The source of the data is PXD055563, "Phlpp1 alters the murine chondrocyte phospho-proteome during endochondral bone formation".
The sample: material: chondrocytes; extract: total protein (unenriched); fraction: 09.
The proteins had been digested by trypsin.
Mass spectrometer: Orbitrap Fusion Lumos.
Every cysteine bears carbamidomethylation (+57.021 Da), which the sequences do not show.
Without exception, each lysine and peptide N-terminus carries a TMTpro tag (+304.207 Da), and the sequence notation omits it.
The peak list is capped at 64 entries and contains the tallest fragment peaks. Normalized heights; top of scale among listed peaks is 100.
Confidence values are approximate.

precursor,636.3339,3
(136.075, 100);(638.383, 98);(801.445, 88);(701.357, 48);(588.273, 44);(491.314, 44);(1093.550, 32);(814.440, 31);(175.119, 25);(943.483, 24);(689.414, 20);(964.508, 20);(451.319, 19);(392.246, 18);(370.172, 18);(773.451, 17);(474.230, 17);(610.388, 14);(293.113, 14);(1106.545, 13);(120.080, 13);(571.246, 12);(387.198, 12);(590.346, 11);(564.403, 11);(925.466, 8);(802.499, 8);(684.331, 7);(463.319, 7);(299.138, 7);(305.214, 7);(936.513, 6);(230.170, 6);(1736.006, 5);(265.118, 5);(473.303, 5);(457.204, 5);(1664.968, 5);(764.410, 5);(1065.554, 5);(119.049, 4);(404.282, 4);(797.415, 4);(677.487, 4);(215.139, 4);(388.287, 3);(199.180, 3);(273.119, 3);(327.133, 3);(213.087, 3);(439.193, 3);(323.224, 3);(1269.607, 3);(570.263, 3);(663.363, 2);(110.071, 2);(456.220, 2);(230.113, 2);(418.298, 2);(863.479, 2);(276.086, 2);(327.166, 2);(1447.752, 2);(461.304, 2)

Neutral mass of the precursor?
First m/z − 1.00728, then × 3: 1905.980 Da.

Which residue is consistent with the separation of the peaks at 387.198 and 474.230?
Spacing 87.032 -> serine (S), residue mass 87.032.

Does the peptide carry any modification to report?
Modifications to report: none.

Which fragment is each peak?
175.119 -> y1 +R, 387.198 -> y3 +PD, 474.230 -> y4 +S, 588.273 -> y5 +N, 701.357 -> y6 +L, 814.440 -> y7 +I, 943.483 -> y8 +E, 1106.545 -> y9 +Y, 1269.607 -> y10 +Y, 392.246 -> b1 +S, 491.314 -> b2 +V, 638.383 -> b3 +F, 801.445 -> b4 +Y, 964.508 -> b5 +Y, 1093.550 -> b6 +E, 273.119 -> y2-NH3, 370.172 -> y3-NH3, 456.220 -> y4-H2O, 457.204 -> y4-NH3, 570.263 -> y5-H2O, 571.246 -> y5-NH3, 684.331 -> y6-NH3, 797.415 -> y7-NH3, 925.466 -> y8-H2O, 473.303 -> b2-H2O, 463.319 -> a2, 610.388 -> a3, 773.451 -> a4, 936.513 -> a5, 1065.554 -> a6, 213.087 -> internal-PD, 265.118 -> internal-YE-CO, 293.113 -> internal-YE, 299.138 -> internal-YY-CO, 327.133 -> internal-YY, 120.080 -> imm(F), 136.075 -> imm(Y), 305.214 -> whole tag

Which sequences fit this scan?
  SVFYYEILNSPDR, firm

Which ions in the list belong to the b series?
b1, b2, b3, b4, b5 and b6.

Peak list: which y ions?
y1, y3, y4, y5, y6, y7, y8, y9 and y10.

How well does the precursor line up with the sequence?
Since the calculated m/z is 636.3338, the error works out to +0.1 ppm.